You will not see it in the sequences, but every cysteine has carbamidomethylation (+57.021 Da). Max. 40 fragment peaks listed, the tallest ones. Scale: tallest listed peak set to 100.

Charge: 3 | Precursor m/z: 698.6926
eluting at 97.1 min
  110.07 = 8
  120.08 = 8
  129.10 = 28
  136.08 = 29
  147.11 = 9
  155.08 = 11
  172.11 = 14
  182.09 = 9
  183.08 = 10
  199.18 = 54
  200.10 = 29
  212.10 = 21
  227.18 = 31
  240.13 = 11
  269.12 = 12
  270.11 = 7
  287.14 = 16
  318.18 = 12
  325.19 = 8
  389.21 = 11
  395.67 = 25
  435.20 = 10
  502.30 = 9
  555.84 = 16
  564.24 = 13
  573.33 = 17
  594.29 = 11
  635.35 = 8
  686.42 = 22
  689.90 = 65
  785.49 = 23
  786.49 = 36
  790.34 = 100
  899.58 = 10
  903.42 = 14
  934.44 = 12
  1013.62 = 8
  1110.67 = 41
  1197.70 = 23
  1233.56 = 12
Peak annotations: y1 +K at 147.11 | y3 +CQ at 435.20 | y4 +E at 564.24 | y6 +PE at 790.34 | y6^2 at 395.67 | y7 +L at 903.42 | y10 +ACV at 1233.56 | y15^2 at 934.44 | b2 +IL at 227.18 | y1-H2O at 129.10 | a2 at 199.18 | Imm-Y at 136.08
Suggested sequence: ILYTEKIACVLPEECQK, probable, 90%
Chemical formula: C92H152N22O29S2
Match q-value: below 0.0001
Species: Mus musculus
Neutral mass: 2093.056 Da
Order taken from the database: Y3-I7, A8-V10, P12-E13, C15-Q16
Another precursor seems to contribute: QASPNIVIALAGNK/2 at m/z 698.40, with b2 at 200.10 | b3 at 287.14 | y3 at 318.18 | y4 at 389.21 | y5 at 502.30 | y6 at 573.33 | y7 at 686.42 | y8 at 785.49

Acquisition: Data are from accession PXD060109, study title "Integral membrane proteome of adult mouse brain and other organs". The specimen is from Mus musculus. Proteolytic enzyme: trypsin.